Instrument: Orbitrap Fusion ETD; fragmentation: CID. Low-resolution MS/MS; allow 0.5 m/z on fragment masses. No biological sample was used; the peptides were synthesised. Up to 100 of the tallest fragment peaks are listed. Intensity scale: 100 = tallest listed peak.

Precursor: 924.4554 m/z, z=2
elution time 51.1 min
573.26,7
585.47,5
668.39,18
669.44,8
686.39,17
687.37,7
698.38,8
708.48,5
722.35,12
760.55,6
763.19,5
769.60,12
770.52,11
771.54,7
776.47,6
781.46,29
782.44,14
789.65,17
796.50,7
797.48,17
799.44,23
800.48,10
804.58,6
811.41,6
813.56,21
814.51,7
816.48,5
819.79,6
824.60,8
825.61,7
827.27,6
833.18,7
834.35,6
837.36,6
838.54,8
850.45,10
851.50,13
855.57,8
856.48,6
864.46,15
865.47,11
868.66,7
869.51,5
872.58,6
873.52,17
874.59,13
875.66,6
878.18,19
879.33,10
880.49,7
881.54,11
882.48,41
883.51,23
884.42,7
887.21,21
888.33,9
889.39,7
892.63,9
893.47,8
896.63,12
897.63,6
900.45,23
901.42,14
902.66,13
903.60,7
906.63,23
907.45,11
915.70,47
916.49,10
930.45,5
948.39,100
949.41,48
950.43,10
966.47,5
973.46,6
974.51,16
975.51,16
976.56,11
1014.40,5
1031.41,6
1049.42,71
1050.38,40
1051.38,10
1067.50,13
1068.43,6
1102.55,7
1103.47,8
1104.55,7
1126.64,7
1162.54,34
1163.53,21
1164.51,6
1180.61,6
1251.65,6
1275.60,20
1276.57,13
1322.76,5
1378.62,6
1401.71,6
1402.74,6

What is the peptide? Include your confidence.
TPTC(+57.02)LLLTPEGAFHSFG
Probability correct: 99%

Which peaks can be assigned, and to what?
948.39: y9; 1049.42: y10; 949.41: y9 isotope; 915.70: precursor-H2O^2+; 882.48: b8-H2O; 1050.38: y10 isotope; 1162.54: y11; 781.46: b7-H2O; 799.44: b7; 900.45: b8; 883.51: b8-H2O isotope; 1163.53: y11 isotope; 813.56: b15^2+; 1275.60: y12; 668.39: b6-H2O; 686.39: b6; 782.44: b7-H2O isotope; 901.42: b8 isotope; 1276.57: y12 isotope; 722.35: y7; 800.48: b7 isotope; 669.44: b6-H2O isotope; 1126.64: b10; 573.26: b5; 687.37: b6 isotope; 1401.71: b13; 1031.41: y10-H2O; 1402.74: b13 isotope; 930.45: y9-H2O

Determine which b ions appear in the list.
b5, b6, b7, b8, b10, b13 and b15.